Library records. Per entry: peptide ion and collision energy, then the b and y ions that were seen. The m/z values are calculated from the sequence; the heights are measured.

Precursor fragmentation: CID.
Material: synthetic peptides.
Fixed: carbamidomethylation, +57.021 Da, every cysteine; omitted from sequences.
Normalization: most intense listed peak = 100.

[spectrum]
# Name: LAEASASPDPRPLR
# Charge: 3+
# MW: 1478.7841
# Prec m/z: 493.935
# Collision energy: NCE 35
175.1190 1 (y1)
185.1284 7 (b2)
193.1315 1 (y3^2)
271.1821 1 (y4^2)
288.2030 1 (y2)
314.1711 4 (b3)
319.7085 100 (y5^2)
377.2219 1 (y6^2)
385.2082 5 (b4)
385.2558 5 (y3)
425.7483 6 (y7^2)
469.2643 15 (y8^2)
472.2402 4 (b5)
504.7829 15 (y9^2)
541.3569 1 (y4)
543.2773 3 (b6)
548.2751 19 (b11^2)
548.2989 19 (y10^2)
583.8174 15 (y11^2)
596.8015 1 (b12^2)
630.3093 2 (b7)
638.4097 3 (y5)
648.3387 59 (y12^2)
653.3435 1 (b13^2)
683.8573 8 (y13^2)
727.3621 1 (b8)
842.3890 20 (b9)
850.4894 1 (y7)

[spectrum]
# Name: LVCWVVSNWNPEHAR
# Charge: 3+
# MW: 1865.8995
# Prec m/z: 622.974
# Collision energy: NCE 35
175.1190 1 (y1)
192.1111 1 (y3^2)
213.1598 4 (b2)
246.1561 1 (y2)
305.1588 1 (y5^2)
362.1803 1 (y6^2)
373.1904 6 (b3)
383.2150 1 (y3)
455.2199 1 (y7^2)
512.2414 3 (y8^2)
512.2576 3 (y4)
555.7574 9 (y9^2)
559.2697 4 (b4)
605.2916 28 (y10^2)
609.3104 6 (y5)
654.8258 19 (y11^2)
658.3381 4 (b5)
723.3533 1 (y6)
747.8655 35 (y12^2)
757.4066 3 (b6)
811.3826 1 (b13^2)
827.8808 100 (y13^2)
844.4386 1 (b7)
877.4150 5 (y14^2)
909.4326 1 (y7)
958.4815 1 (b8)
1023.4755 1 (y8)
1110.5076 1 (y9)
1144.5608 1 (b9)
1209.5759 1 (y10)
1258.6038 1 (b10)
1308.6444 1 (y11)

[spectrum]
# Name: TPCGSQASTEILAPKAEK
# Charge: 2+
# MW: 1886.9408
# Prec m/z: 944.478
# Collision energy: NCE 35
276.1554 2 (y2)
347.1925 10 (y3)
359.1384 1 (b3)
416.1598 3 (b4)
475.2875 5 (y4)
499.7977 2 (y9^2)
503.1919 4 (b5)
550.3215 1 (y10^2)
572.3402 100 (y5)
629.3561 3 (y12^2)
631.2504 7 (b6)
643.3774 54 (y6)
693.3854 1 (y13^2)
702.2875 7 (b7)
756.4614 32 (y7)
765.4121 5 (y15^2)
771.3851 7 (b15^2)
789.3196 8 (b8)
806.9036 7 (b16^2)
869.5455 21 (y8)
871.4249 16 (b17^2)
890.3672 20 (b9)
893.9538 12 (y17^2)
998.5881 10 (y9)
1019.4099 9 (b10)
1099.6357 15 (y10)
1132.4939 13 (b11)
1186.6677 28 (y11)
1245.5780 15 (b12)
1257.7048 25 (y12)
1316.6151 28 (b13)
1385.7634 7 (y13)
1413.6678 2 (b14)
1472.7955 5 (y14)
1529.8170 9 (y15)
1541.7628 1 (b15)
1612.7999 2 (b16)
1689.8477 3 (y16)
1741.8425 1 (b17)

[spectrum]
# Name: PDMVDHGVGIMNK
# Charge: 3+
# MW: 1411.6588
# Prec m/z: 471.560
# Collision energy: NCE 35
147.1128 2 (y1)
213.0870 18 (b2)
253.1438 1 (y4^2)
261.1557 9 (y2)
281.6545 1 (y5^2)
331.1887 1 (y6^2)
344.1275 5 (b3)
348.1445 30 (b6^2)
376.6552 42 (b7^2)
392.1962 9 (y3)
426.1895 17 (b8^2)
428.2289 24 (y8^2)
443.1959 8 (b4)
454.7002 19 (b9^2)
485.7424 10 (y9^2)
505.2803 4 (y4)
511.2422 9 (b10^2)
535.2766 17 (y10^2)
558.2228 15 (b5)
562.3018 47 (y5)
576.7625 6 (b11^2)
600.7968 57 (y11^2)
633.7839 5 (b12^2)
658.3103 100 (y12^2)
661.3702 12 (y6)
695.2817 3 (b6)
718.3916 32 (y7)
752.3032 4 (b7)
851.3716 2 (b8)
855.4506 2 (y8)
908.3931 3 (b9)
970.4775 2 (y9)
1021.4772 4 (b10)
1069.5459 1 (y10)
1152.5176 1 (b11)

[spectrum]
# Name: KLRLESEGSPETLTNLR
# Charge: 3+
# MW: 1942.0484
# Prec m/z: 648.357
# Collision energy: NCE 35
242.1863 1 (b2)
252.1505 1 (y4^2)
256.1894 1 (b4^2)
288.2030 4 (y2)
320.7107 2 (b5^2)
359.2163 2 (y6^2)
364.2267 2 (b6^2)
398.2874 3 (b3)
402.2459 8 (y3)
428.7480 7 (b7^2)
457.2587 4 (b8^2)
472.2640 100 (y8^2)
500.7747 42 (b9^2)
503.2936 39 (y4)
511.3715 1 (b4)
515.7800 6 (y9^2)
544.2908 4 (y10^2)
549.3011 9 (b10^2)
608.8120 4 (y11^2)
613.8224 39 (b11^2)
616.3777 38 (y5)
640.4141 10 (b5)
652.3281 1 (y12^2)
664.3463 12 (b12^2)
716.8494 1 (y13^2)
717.4254 56 (y6)
720.8883 25 (b13^2)
727.4461 3 (b6)
771.4121 8 (b14^2)
773.3914 2 (y14^2)
828.4336 13 (b15^2)
846.4680 22 (y7)
851.4420 8 (y15^2)
856.4887 10 (b7)
884.9756 8 (b16^2)
907.9839 13 (y16^2)
913.5101 13 (b8)
943.5208 54 (y8)
1000.5422 50 (b9)
1030.5527 2 (y9)
1087.5742 4 (y10)
1097.5950 1 (b10)
1216.6168 1 (y11)
1226.6376 1 (b11)
1303.6488 1 (y12)
1327.6852 1 (b12)
1440.7693 1 (b13)
1541.8170 1 (b14)

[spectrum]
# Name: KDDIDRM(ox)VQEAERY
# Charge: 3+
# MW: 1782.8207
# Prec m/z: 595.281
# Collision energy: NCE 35
180.0817 1 (b3^2)
182.0812 2 (y1)
234.1161 1 (y3^2)
244.1292 2 (b2)
294.1372 1 (b5^2)
334.1559 1 (y5^2)
338.1823 4 (y2)
359.1561 4 (b3)
372.1878 1 (b6^2)
398.1852 1 (y6^2)
445.7055 1 (b7^2)
447.7194 1 (y7^2)
467.2249 2 (y3)
472.2402 2 (b4)
495.2397 5 (b8^2)
521.2371 1 (y8^2)
538.2620 10 (y4)
559.2690 5 (b9^2)
587.2672 7 (b5)
599.2877 3 (y9^2)
623.7902 4 (b10^2)
656.8011 12 (y10^2)
659.3088 2 (b11^2)
667.3046 11 (y5)
713.3432 24 (y11^2)
723.8301 4 (b12^2)
743.3682 1 (b6)
770.8566 32 (y12^2)
795.3632 7 (y6)
801.8807 4 (b13^2)
828.3701 100 (y13^2)
890.4036 1 (b7)
894.4316 2 (y7)
989.4720 1 (b8)
1041.4669 1 (y8)
1117.5306 1 (b9)
1246.5732 1 (b10)
1317.6104 1 (b11)
1446.6530 1 (b12)

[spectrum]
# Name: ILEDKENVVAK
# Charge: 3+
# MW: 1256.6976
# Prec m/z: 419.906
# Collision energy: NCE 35
147.1128 1 (y1)
159.1128 1 (y3^2)
208.6470 1 (y4^2)
218.1499 1 (y2)
227.1754 13 (b2)
265.6685 1 (y5^2)
300.1736 1 (b5^2)
317.2183 2 (y3)
330.1898 1 (y6^2)
356.2180 1 (b3)
364.6949 1 (b6^2)
394.2372 1 (y7^2)
451.7507 9 (y8^2)
471.2449 1 (b4)
471.2505 1 (b8^2)
516.2720 100 (y9^2)
520.7848 1 (b9^2)
530.3297 1 (y5)
556.3033 1 (b10^2)
572.8140 47 (y10^2)
599.3399 1 (b5)
659.3723 1 (y6)
728.3825 1 (b6)
787.4672 1 (y7)
842.4254 1 (b7)
902.4942 1 (y8)
941.4938 1 (b8)
1031.5367 1 (y9)
1040.5623 1 (b9)

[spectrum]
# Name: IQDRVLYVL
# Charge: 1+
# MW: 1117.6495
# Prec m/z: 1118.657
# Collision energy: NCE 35
357.1768 1 (b3)
394.2336 1 (y3)
513.2780 15 (b4)
606.3861 1 (y5)
612.3464 4 (b5)
725.4304 7 (b6)
762.4872 100 (y6)
877.5142 8 (y7)
888.4938 26 (b7)
987.5622 51 (b8)
1005.5728 76 (y8)

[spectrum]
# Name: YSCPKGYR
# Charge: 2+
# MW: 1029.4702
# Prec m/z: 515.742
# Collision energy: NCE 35
175.1190 2 (y1)
251.1026 5 (b2)
262.1530 2 (y4^2)
310.6794 2 (y5^2)
338.1823 2 (y2)
390.6947 59 (y6^2)
395.2037 19 (y3)
411.1333 7 (b3)
434.2107 36 (y7^2)
508.1860 1 (b4)
523.2987 5 (y4)
620.3515 100 (y5)
636.2810 1 (b5)
693.3025 1 (b6)
780.3821 20 (y6)
856.3658 3 (b7)
867.4141 5 (y7)

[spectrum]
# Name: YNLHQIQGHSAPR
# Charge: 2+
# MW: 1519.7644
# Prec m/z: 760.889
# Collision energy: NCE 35
272.1717 5 (y2)
278.1135 3 (b2)
343.2088 4 (y3)
385.2032 2 (b6^2)
391.1976 1 (b3)
430.2408 13 (y4)
433.2356 1 (y8^2)
449.2325 1 (b7^2)
497.2649 6 (y9^2)
528.2565 9 (b4)
546.2727 17 (b9^2)
565.7943 23 (y10^2)
567.2997 8 (y5)
622.3364 16 (y11^2)
624.3212 19 (y6)
625.3073 6 (b11^2)
656.3151 17 (b5)
679.3578 8 (y12^2)
752.3798 100 (y7)
769.3992 6 (b6)
865.4639 34 (y8)
897.4577 11 (b7)
954.4792 3 (b8)
993.5225 33 (y9)
1091.5381 10 (b9)
1130.5814 9 (y10)
1178.5702 8 (b10)
1243.6654 1 (y11)
1249.6073 5 (b11)
1346.6600 2 (b12)
1357.7084 1 (y12)

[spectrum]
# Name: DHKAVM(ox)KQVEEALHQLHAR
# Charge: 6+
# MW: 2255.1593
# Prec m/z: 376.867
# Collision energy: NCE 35
123.5817 1 (y2^2)
127.0502 1 (b2^2)
128.4099 1 (y3^3)
151.4133 1 (b4^3)
166.1045 3 (y4^3)
175.1190 18 (y1)
184.4361 3 (b5^3)
191.0977 3 (b3^2)
192.1111 15 (y3^2)
233.4479 3 (b6^3)
246.1561 80 (y2)
253.0931 53 (b2)
254.4770 33 (y6^3)
276.1462 18 (b7^3)
276.1505 18 (b5^2)
292.1717 18 (y7^3)
312.6824 15 (y5^2)
315.8508 52 (y8^3)
318.8324 9 (b8^3)
349.6682 21 (b6^2)
351.8552 11 (b9^3)
383.2150 32 (y3)
394.8694 20 (b10^3)
401.8792 100 (y10^3)
413.7156 66 (b7^2)
434.9019 62 (y11^3)
437.7539 67 (y7^2)
437.8836 67 (b11^3)
452.2252 78 (b4)
461.5626 42 (b12^3)
473.2725 47 (y8^2)
477.5881 12 (y12^3)
477.7449 12 (b8^2)
496.2990 34 (y4)
499.2573 9 (b13^3)
520.2864 9 (y13^3)
527.2791 4 (b9^2)
537.7938 63 (y9^2)
544.9436 6 (b14^3)
551.2936 9 (b5)
569.2983 14 (y14^3)
587.6298 8 (b15^3)
591.8004 4 (b10^2)
602.3151 31 (y10^2)
602.3210 31 (y15^3)
624.3576 30 (y5)
625.3245 16 (b16^3)
651.8493 6 (y11^2)
656.3217 5 (b11^2)
671.0108 1 (b17^3)
691.8403 20 (b12^2)
698.3290 5 (b6)
714.3847 1 (y18^3)
715.8786 2 (y12^2)
748.3823 2 (b13^2)
761.4165 3 (y6)
779.9261 1 (y13^2)
816.9117 1 (b14^2)
826.4240 1 (b7)
853.4438 1 (y14^2)
874.5006 1 (y7)
880.9410 1 (b15^2)
902.9780 1 (y15^2)
938.4965 1 (y16^2)
945.5377 1 (y8)
954.4825 1 (b8)
1002.5440 1 (y17^2)
1041.5311 1 (b18^2)
1053.5510 1 (b9)
1203.6229 1 (y10)

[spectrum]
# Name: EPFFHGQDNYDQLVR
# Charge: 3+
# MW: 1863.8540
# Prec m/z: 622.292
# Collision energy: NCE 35
175.1190 1 (y1)
227.1026 2 (b2)
258.1686 6 (y4^2)
274.1874 32 (y2)
315.6821 14 (y5^2)
329.6528 3 (b5^2)
358.1635 1 (b6^2)
374.1711 5 (b3)
387.2714 37 (y3)
397.2138 19 (y6^2)
454.2352 12 (y7^2)
479.7063 1 (b8^2)
511.7487 9 (y8^2)
515.3300 55 (y4)
521.2394 4 (b4)
536.7278 1 (b9^2)
575.7780 1 (y9^2)
604.2888 13 (y10^2)
630.3569 100 (y5)
658.2984 15 (b5)
672.8182 6 (y11^2)
675.7729 5 (b11^2)
715.3198 1 (b6)
739.8022 2 (b12^2)
746.3524 18 (y12^2)
793.4203 30 (y6)
796.3442 2 (b13^2)
819.8866 5 (y13^2)
843.3784 1 (b7)
845.8784 3 (b14^2)
868.4130 1 (y14^2)
907.4632 4 (y7)
958.4053 1 (b8)
1022.4902 5 (y8)
1207.5702 1 (y10)

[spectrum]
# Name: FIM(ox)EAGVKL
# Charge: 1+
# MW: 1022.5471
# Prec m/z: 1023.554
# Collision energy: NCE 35
359.2653 1 (y3)
408.1952 5 (b3)
416.2867 9 (y4)
487.3239 20 (y5)
537.2377 7 (b4)
608.2748 16 (b5)
616.3665 12 (y6)
665.2963 31 (b6)
763.4019 13 (y7)
764.3647 100 (b7)
876.4859 5 (y8)
892.4597 56 (b8)

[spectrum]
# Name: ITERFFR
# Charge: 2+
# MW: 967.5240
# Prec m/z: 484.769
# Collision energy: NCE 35
175.1190 34 (y1)
215.1390 9 (b2)
250.6450 1 (b4^2)
313.1821 100 (y4^2)
322.1874 12 (y2)
324.1792 1 (b5^2)
344.1816 2 (b3)
377.7034 8 (y5^2)
428.2272 33 (y6^2)
469.2558 41 (y3)
500.2827 14 (b4)
625.3569 3 (y4)
647.3511 8 (b5)
754.3995 5 (y5)
794.4196 58 (b6)
855.4471 3 (y6)